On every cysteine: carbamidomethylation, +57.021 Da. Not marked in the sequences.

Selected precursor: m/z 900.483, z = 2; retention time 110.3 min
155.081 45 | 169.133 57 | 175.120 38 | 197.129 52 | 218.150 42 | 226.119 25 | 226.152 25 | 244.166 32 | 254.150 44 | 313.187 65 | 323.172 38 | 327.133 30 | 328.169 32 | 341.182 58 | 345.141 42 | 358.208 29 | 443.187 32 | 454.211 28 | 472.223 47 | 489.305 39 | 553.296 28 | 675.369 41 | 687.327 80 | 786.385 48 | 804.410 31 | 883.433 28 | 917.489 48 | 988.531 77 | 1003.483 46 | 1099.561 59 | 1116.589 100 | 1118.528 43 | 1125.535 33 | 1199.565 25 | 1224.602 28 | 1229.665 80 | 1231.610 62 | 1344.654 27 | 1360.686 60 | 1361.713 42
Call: VSGPVMIQALEGESAIAK
Est. probability: 0.98
Other candidates: nothing close
Calculated mass: 1798.9499 Da
Matched intensity: 46%
Protein: Nucleoside diphosphate kinase (ndk, Q1LLI7)
Protein's organism: Cupriavidus metallidurans
Neutral mass: 1798.951 Da
Annotation:
155.081 45 [none] | 169.133 57 [none] | 175.120 38 [none] | 197.129 52 [none] | 218.150 42 [y2] | 226.119 25 [b3-H2O] | 226.152 25 [none] | 244.166 32 [none] | 254.150 44 [internal GPV] | 313.187 65 [a4] | 323.172 38 [b4-H2O] | 327.133 30 [none] | 328.169 32 [internal PVM] | 341.182 58 [b4] | 345.141 42 [internal GESA] | 358.208 29 [none] | 443.187 32 [none] | 454.211 28 [none] | 472.223 47 [none] | 489.305 39 [y5] | 553.296 28 [none] | 675.369 41 [y7] | 687.327 80 [none] | 786.385 48 [none] | 804.410 31 [y8] | 883.433 28 [none] | 917.489 48 [y9] | 988.531 77 [y10] | 1003.483 46 [none] | 1099.561 59 [y11-NH3] | 1116.589 100 [y11] | 1118.528 43 [none] | 1125.535 33 [none] | 1199.565 25 [none] | 1224.602 28 [none] | 1229.665 80 [y12] | 1231.610 62 [none] | 1344.654 27 [none] | 1360.686 60 [none] | 1361.713 42 [none]

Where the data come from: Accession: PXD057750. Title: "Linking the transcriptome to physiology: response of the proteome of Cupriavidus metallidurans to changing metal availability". The sample is from Cupriavidus metallidurans CH34. Conditions of this sample: medium: Tris-buffered mineral salt medium with sodium gluconate. Protein digestion was performed with trypsin. Setup: Orbitrap Exploris 480, HCD.